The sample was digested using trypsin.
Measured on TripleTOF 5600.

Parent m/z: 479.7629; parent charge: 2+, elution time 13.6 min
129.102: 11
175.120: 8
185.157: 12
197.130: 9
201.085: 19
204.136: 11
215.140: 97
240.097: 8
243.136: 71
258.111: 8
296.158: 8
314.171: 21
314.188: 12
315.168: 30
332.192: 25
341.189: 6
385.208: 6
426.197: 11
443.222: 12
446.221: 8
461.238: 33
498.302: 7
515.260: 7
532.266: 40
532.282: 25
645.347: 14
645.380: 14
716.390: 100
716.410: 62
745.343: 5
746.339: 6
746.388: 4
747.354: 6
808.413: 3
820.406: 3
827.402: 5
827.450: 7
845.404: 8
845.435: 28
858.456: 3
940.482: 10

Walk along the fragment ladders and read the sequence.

The neutral mass calculated from the precursor m/z 479.7629 and charge 2+ is 957.511 Da.

y series, C-terminal end first, starting from the mass of water plus a proton (19.018):
y2 204.136: +185.118 = possibly G + K (order not shown)
y3 332.192: +128.056 = Q
y4 461.238: +129.046 = E
y5 532.266: +71.028 = A
y6 645.347: +113.081 = L/I
y7 716.390: +71.043 = A
y8 845.435: +129.045 = E
Taking the last y ion from MH+ leaves 113.08 = L/I

b ladder (N-terminus first), start = proton (1.007):
b2 243.136: +242.129 = possibly E + L/I, or K + N (order not shown)
b3 314.171: +71.035 = A
b5 498.302: +184.131 = possibly A + L/I (order not shown)

What the steps support is LEALAEQ[185.118 Da]; they leave the rest open. L stands for leucine or isoleucine, which have the same mass.

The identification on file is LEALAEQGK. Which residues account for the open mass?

- GK: calculated 185.116, observed 185.118
Calculated mass 957.513 Da; observed 957.511 Da.

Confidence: 99%
Assignments: 129.102 y1-H2O | 201.085 internal EA | 204.136 y2 | 215.140 a2 | 240.097 internal EQ-H2O | 243.136 b2 | 258.111 internal EQ | 296.158 b3-H2O | 314.171 b3 | 315.168 y3-NH3 | 332.192 y3 | 385.208 internal EALA | 443.222 y4-H2O | 461.238 y4 | 498.302 b5 | 515.260 y5-NH3 | 532.266 y5 | 645.347 y6 | 716.390 y7 | 827.402 y8-H2O | 845.435 y8